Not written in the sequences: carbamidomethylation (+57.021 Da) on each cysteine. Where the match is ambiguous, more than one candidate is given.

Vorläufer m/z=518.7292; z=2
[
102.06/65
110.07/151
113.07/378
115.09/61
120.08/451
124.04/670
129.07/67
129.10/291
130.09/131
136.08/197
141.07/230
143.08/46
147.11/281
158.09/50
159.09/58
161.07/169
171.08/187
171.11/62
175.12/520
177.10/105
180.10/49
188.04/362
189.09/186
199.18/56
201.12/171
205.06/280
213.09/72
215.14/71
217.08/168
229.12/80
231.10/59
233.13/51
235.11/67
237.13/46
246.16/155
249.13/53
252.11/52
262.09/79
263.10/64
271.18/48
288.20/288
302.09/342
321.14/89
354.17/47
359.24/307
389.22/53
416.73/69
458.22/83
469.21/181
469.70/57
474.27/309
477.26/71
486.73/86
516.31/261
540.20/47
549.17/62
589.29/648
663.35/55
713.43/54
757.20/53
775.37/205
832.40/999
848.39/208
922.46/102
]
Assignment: GM[+15.9949]GWDDLAR (secure, 99%)
Modifications: oxidation on M2 | Monoisotopic mass: 1035.4444 Da | Bond coverage: 7 of 8 | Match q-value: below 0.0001
Fragment matches:
832.40: y7
589.29: y5
175.12: y1
474.27: y4
359.24: y3
205.06: b2
141.07: b2-64
775.37: y6
246.16: y2
486.73: prec-64^2+
262.09: b3
159.09: immonium W
158.09: y1-17

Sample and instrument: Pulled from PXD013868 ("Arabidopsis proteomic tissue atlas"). Taxon: Arabidopsis thaliana. Conditions of this sample: strain: Columbia-0; genotype: wild type. The digest was prepared with trypsin. The instrument in this experiment was Q Exactive HF; ions were fragmented by HCD.